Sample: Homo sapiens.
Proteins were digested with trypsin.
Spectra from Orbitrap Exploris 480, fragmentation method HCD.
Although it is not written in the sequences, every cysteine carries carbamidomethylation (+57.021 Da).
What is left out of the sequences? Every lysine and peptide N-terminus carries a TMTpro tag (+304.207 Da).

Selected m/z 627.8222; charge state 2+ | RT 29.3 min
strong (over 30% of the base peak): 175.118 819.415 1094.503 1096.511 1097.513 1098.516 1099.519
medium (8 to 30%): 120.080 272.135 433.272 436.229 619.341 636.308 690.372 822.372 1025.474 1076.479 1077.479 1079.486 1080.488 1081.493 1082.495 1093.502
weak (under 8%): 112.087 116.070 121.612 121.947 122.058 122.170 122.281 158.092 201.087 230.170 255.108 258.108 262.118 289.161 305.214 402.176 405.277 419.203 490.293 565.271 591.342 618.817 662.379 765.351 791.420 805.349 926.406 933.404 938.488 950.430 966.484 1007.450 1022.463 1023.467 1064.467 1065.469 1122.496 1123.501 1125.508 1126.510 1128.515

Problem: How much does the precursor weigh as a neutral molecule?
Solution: Neutral mass = 2 × (m/z − 1.00728) = 1253.630 Da.

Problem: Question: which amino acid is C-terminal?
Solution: Arginine, symbol R.

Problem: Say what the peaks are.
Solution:
175.12 → y1 +R
289.16 → y2 +N
436.23 → y3 +F
565.27 → y4 +E
636.31 → y5 +A
765.35 → y6 +E
822.37 → y7 +G
433.27 → b1 +Q
490.29 → b2 +G
619.34 → b3 +E
690.37 → b4 +A
819.42 → b5 +E
966.48 → b6 +F
158.09 → y1-NH3
272.14 → y2-NH3
419.20 → y3-NH3
805.35 → y7-NH3
405.28 → a1
591.34 → a3
662.38 → a4
791.42 → a5
938.49 → a6
618.82 → prec-H2O 2+
258.11 → int. GEA
112.09 → imm. R-NH3
120.08 → imm. F
305.21 → intact tag

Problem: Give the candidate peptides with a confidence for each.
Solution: QGEAEFNR
Confidence: firm

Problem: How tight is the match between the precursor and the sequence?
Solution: From the calculated m/z, 627.8235, an error of -2.1 ppm follows.

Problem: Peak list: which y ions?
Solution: y1, y2, y3, y4, y5, y6 and y7.